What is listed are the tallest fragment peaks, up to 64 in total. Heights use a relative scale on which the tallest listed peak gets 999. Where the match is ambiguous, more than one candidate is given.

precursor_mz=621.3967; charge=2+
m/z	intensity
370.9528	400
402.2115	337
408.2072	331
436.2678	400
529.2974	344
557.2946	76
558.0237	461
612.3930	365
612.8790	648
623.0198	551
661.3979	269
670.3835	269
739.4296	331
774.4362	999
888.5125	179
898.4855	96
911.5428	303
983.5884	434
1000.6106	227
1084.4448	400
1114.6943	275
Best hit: KLILNIESLAK
Posterior probability: 0.60
Alternatives: nothing close
Fragment ions: 774.4362 = y7, 1000.6106 = y9, 911.5428 = b8, 529.2974 = y5-H2O, 983.5884 = y9-NH3, 612.3930 = precursor-H2O(2+), 612.8790 = precursor-NH3(2+)

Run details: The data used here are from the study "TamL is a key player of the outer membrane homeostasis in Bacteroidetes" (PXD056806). The analysed material came from Flavobacterium johnsoniae. Recorded for this sample: medium: CYE medium. Proteins were digested with trypsin. Mass spectrometer used: timsTOF Pro.